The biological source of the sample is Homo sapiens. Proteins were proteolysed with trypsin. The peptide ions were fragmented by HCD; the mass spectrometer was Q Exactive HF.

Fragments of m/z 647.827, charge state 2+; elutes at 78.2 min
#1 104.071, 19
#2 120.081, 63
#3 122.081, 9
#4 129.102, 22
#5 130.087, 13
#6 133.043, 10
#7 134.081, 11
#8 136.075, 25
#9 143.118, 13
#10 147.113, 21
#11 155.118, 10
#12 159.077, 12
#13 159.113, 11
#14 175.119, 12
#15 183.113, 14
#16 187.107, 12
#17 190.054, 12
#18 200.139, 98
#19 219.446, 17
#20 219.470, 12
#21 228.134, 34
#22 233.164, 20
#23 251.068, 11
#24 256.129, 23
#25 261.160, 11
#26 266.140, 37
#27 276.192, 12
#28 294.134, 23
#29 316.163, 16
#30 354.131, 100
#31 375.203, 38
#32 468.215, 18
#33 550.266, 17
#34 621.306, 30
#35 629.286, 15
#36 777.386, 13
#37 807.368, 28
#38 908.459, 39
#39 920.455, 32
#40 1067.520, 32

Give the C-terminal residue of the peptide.
It is lysine (K).

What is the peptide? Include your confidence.
  NLFIE(cam)AGC(cam)SVK, good, 90%

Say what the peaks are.
200.139 a2; 120.081 Imm-F; 375.203 b3; 228.134 b2; 1067.520 y9; 920.455 y8; 621.306 y6; 807.368 y7; 129.102 y1-H2O; 147.113 y1; 233.164 int LF-CO; 550.266 y5; 130.087 y1-NH3; 187.107 int SV; 159.113 int SV-CO; 261.160 int LF; 133.043 Imm-C(cam)